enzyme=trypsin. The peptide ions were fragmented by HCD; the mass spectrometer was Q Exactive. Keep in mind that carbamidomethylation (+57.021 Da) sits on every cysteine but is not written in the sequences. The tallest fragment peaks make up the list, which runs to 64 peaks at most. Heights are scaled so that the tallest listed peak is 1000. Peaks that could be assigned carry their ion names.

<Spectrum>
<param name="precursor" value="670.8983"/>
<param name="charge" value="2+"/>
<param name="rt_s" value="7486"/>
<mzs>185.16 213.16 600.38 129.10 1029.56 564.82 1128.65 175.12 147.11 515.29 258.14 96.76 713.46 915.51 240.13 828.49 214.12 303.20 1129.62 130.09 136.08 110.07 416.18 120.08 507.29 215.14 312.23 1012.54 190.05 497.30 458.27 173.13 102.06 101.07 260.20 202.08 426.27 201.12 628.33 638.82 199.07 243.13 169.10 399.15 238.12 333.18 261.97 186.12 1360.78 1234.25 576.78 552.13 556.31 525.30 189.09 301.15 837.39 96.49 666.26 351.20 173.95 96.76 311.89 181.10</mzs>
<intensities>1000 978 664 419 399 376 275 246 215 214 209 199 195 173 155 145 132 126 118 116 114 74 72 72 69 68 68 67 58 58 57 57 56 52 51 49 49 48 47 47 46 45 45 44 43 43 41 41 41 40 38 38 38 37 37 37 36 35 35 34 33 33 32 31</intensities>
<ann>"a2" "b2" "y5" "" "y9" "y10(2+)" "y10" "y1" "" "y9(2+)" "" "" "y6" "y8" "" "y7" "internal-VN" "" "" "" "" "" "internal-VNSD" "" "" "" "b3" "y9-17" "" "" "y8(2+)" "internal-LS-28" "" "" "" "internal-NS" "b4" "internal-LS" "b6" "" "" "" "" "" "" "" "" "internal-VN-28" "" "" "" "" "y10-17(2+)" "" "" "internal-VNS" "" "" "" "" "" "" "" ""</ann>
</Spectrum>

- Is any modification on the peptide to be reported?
  No, nothing to report.

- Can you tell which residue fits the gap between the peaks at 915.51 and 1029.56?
  The gap amounts to 114.05; the matching residue is asparagine (N) at residue mass 114.04.

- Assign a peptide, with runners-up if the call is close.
  1. LVVNSDIPLSKR (0.99)

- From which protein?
  Large ribosomal subunit protein eL22 (TRIADDRAFT_18459, B3RI65, Trichoplax adhaerens), residues 57 to 68.

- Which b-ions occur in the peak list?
  b2, b3, b4 and b6.